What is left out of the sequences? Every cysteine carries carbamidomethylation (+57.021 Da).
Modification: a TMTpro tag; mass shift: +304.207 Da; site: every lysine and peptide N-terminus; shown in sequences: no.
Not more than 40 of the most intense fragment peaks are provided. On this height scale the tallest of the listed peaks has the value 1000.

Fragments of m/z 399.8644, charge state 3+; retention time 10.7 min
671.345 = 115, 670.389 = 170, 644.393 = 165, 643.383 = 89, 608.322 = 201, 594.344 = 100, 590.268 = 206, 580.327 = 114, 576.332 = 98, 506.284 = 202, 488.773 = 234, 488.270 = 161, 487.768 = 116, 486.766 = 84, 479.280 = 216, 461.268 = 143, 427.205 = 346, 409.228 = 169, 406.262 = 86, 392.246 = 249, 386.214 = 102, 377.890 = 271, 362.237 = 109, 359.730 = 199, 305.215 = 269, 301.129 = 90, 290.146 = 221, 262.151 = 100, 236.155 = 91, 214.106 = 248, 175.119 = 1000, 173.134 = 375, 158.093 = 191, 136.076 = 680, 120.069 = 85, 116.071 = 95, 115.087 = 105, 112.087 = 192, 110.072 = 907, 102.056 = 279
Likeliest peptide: SSEYHDR
Posterior probability: 0.99
Explained intensity: 63%; Cleavages seen: 6 of 6; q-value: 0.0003; Order taken from the database: none
Marked peaks: 102.056: imm(E), 110.072: imm(H), 112.087: imm(R-NH3), 136.076: imm(Y), 158.093: y1-NH3, 175.119: y1, 214.106: y3^2, 290.146: y2, 301.129: int YH, 305.215: cleaved tag, 392.246: b1, 427.205: y3, 461.268: b2-H2O, 479.280: b2, 580.327: a3, 590.268: y4, 608.322: b3

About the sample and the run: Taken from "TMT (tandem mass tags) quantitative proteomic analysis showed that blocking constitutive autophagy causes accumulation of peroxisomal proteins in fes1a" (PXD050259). Sample source (organism): Arabidopsis thaliana. Experimental condition: material: seedlings; medium: MS solid medium. Enzymatic digestion was performed using trypsin. Instrument: Q Exactive HF, HCD.